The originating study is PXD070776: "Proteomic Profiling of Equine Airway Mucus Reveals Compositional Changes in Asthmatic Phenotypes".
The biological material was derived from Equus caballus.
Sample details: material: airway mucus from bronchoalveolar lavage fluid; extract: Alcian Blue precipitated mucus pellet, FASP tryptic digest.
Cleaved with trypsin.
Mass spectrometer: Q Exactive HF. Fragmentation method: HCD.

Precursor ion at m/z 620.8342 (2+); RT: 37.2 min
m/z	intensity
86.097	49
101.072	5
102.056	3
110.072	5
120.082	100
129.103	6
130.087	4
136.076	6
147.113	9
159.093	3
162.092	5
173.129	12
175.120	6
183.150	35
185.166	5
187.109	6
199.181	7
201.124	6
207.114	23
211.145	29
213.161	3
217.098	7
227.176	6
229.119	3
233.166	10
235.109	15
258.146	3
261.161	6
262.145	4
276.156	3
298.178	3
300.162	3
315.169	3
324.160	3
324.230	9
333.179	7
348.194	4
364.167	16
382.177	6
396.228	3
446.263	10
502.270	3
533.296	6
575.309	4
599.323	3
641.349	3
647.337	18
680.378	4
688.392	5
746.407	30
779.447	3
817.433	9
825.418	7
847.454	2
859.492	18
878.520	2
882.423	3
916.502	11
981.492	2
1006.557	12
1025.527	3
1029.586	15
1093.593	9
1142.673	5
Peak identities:
mz,ion
147.113,y1 +K
333.179,y3 +AD
446.263,y4 +L
533.296,y5 +S
647.337,y6 +N
746.407,y7 +V
859.492,y8 +L
1006.557,y9 +F
1093.593,y10 +S
235.109,b2 +FS
382.177,b3 +F
129.103,y1-H2O
130.087,y1-NH3
315.169,y3-H2O
258.146,y5-H2O^2
217.098,b2-H2O
364.167,b3-H2O
207.114,a2
173.129,int. SL-CO
185.166,int. LV-CO
201.124,int. SL
213.161,int. LV
233.166,int. FL-CO
261.161,int. FL
348.194,int. SFL
86.097,imm(L/I)
120.082,imm(F)
Best candidate: FSFLVNSLADK
Conf.: almost certain
Modified residues: none | Molecular formula: C58H89N13O17 | Calculated monoisotopic mass: 1239.6499 Da | Explained intensity: 63% | Cleavages seen: 9 of 10 | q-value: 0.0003 | Neutral mass: 1239.654 Da | Order not fixed by the main ion series: A9-D10